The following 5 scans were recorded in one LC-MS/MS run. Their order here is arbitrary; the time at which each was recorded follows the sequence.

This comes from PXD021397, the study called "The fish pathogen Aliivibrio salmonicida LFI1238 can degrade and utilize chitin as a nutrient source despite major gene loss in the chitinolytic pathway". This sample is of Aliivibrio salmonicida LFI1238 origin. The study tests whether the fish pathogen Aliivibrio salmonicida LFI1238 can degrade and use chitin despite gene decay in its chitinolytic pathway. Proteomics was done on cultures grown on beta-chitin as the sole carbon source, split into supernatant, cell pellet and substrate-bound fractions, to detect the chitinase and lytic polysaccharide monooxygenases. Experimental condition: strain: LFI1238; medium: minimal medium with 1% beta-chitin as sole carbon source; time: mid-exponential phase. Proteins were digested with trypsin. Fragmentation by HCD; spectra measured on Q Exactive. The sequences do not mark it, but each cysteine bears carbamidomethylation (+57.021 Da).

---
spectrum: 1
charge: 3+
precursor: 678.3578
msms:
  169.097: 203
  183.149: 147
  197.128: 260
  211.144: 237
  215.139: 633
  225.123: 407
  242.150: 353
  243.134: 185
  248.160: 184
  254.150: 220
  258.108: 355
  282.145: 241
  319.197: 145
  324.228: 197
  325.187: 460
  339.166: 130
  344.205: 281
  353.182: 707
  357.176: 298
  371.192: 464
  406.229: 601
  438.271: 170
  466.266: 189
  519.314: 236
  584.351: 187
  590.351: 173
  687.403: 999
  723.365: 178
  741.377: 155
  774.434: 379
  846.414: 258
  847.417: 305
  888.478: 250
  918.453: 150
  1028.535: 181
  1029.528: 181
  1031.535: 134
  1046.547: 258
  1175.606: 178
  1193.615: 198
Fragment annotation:
- y2 +TK, 248.160
- y3 +A, 319.197
- y4 +S, 406.229
- y5 +I, 519.314
- y6 +A, 590.351
- y7 +P, 687.403
- y7++, 344.205
- y8 +S, 774.434
- y9 +N, 888.478
- y11 +GT, 1046.547
- y12 +F, 1193.615
- b2 +EL, 243.134
- b4 +GA, 371.192
- b7 +IQE, 741.377
- y11-H2O, 1028.535
- y11-NH3, 1029.528
- y12-H2O, 1175.606
- b2-H2O, 225.123
- b3-H2O, 282.145
- b4-H2O, 353.182
- b5-H2O, 466.266
- b7-H2O, 723.365
- a2, 215.139
- internal PA, 169.097
- internal IQ, 242.150
- internal QE, 258.108
- internal QEV-H2O, 339.166
- internal QEV, 357.176
Top hit: ELGAIQEVFGTNSPAISATK
Est. probability: 99%
RT: 46.0 min

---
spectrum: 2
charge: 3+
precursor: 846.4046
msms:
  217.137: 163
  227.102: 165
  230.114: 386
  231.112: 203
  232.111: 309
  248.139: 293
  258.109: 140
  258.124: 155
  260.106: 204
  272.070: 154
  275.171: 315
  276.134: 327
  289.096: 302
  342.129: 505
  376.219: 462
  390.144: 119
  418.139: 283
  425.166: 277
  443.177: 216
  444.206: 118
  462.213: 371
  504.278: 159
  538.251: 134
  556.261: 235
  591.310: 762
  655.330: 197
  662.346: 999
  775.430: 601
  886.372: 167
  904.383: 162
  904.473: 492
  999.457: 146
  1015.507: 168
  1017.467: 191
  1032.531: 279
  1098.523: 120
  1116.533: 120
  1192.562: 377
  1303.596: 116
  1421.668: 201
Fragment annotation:
- y3 +GAK, 275.171
- y4 +T, 376.219
- y5 +Q, 504.278
- y6 +S, 591.310
- y7 +A, 662.346
- y8 +I, 775.430
- y9 +E, 904.473
- y10 +Q, 1032.531
- y11 +C, 1192.562
- y13 +TQ, 1421.668
- b2 +QF, 276.134
- b3 +W, 462.213
- b7, 904.383
- b8 +L, 1017.467
- b9 +V, 1116.533
- y10-NH3, 1015.507
- y12-NH3, 1303.596
- b2-H2O, 258.124
- b3-H2O, 444.206
- b7-H2O, 886.372
- b8-H2O, 999.457
- b9-H2O, 1098.523
- a2, 248.139
- internal PE, 227.102
- internal TQ, 230.114
- internal QE, 258.109
- internal QC, 289.096
- internal PED, 342.129
- internal TQC, 390.144
- internal CQE, 418.139
- internal PEDT, 443.177
- internal PEDTL, 556.261
- internal PEDTLV, 655.330
Top hit: QFWPEDTLVTQCQEIASQTGAK
Est. probability: 99%
RT: 46.2 min

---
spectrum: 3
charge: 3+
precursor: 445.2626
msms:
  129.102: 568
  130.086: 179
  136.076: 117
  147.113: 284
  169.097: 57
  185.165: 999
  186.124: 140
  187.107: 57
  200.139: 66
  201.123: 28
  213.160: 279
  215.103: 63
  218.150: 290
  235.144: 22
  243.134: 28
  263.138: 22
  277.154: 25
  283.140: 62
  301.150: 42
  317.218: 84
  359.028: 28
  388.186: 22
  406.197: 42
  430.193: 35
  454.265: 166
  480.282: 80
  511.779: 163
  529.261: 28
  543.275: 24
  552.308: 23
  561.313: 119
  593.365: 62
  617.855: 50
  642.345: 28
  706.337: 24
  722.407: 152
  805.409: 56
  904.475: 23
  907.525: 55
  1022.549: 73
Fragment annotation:
- y1 +K, 147.113
- y2 +A, 218.150
- y3 +V, 317.218
- y4 +Y, 480.282
- y5 +I, 593.365
- y6 +E, 722.407
- y8 +GK, 907.525
- y8++, 454.265
- y9 +D, 1022.549
- y9++, 511.779
- y10++ +V, 561.313
- y11++ +L, 617.855
- b2 +VL, 213.160
- y1-H2O, 129.102
- y1-NH3, 130.086
- y2-H2O, 200.139
- y2-NH3, 201.123
- y10-H2O++, 552.308
- a2, 185.165
- internal GK, 186.124
- internal VD-CO, 187.107
- internal VD, 215.103
- internal YV-CO, 235.144
- internal EI, 243.134
- internal YV, 263.138
- internal IY, 277.154
- internal DGK, 301.150
- internal EIY-H2O, 388.186
- internal EIY, 406.197
- internal DGKE, 430.193
- Y immonium, 136.076
Top hit: VLVDGKEIYVAK
Est. probability: 99%
RT: 22.5 min

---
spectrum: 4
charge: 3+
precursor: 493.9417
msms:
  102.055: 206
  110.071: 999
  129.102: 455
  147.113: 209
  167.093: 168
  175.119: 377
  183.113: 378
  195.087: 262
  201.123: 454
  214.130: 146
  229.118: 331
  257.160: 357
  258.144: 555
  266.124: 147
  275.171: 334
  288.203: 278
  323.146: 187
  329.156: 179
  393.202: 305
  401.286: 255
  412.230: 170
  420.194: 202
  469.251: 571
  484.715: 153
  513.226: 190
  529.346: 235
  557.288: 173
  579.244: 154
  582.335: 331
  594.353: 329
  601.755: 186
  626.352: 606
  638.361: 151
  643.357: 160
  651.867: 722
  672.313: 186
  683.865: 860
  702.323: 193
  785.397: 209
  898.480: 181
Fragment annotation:
- y1 +K, 147.113
- y2 +Q, 275.171
- y3 +H, 412.230
- y4 +G, 469.251
- y5 +I, 582.335
- y11++, 626.352
- y12++ +D, 683.865
- b2 +LD, 229.118
- b6, 638.361
- b7 +M(+15.99), 785.397
- b7++, 393.202
- b8 +I, 898.480
- y1-H2O, 129.102
- y2-H2O, 257.160
- y11-CH4SO++, 594.353
- y12-CH4SO++, 651.867
- a2, 201.123
- a3, 258.144
- internal GH-CO, 167.093
- internal GH, 195.087
- internal GR, 214.130
- internal HQ, 266.124
- internal GHQ, 323.146
- internal DGR, 329.156
- H immonium, 110.071
Top hit: LDGRPVM(+15.99)IIGHQK
Est. probability: 99%
RT: 15.3 min

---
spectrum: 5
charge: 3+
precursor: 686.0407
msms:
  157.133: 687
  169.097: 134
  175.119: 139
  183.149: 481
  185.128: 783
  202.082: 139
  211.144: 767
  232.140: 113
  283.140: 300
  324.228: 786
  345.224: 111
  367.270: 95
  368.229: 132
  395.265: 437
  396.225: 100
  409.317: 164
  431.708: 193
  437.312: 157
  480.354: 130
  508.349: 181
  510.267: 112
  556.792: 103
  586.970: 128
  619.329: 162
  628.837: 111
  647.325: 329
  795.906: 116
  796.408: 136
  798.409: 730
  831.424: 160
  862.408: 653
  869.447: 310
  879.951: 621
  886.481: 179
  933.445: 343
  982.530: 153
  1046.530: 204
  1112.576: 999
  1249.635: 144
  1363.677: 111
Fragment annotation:
- y1 +R, 175.119
- y2 +G, 232.140
- y3 +I, 345.224
- y8, 886.481
- y10 +PE, 1112.576
- y10++, 556.792
- y11 +H, 1249.635
- y12 +N, 1363.677
- y14++ +NI, 795.906
- y15++ +A, 831.424
- y16++ +P, 879.951
- y16+++, 586.970
- b2 +AI, 185.128
- b4 +IP, 395.265
- y8-NH3, 869.447
- a2, 157.133
- a4, 367.270
- internal PA, 169.097
- internal PAN, 283.140
- internal IPAN, 396.225
- internal PANIN, 510.267
- internal PANINH, 647.325
- y14++ M+1, 796.408
Top hit: AIIPANINHPEAEPMIIGR
Est. probability: 99%
Likely also present: LPLLAPM(+15.99)SEVAGR [z=2] - b2 211.144, b3 324.228, b4 437.312, b5 508.349, y8 862.408, y9 933.445, y10 1046.530
RT: 36.2 min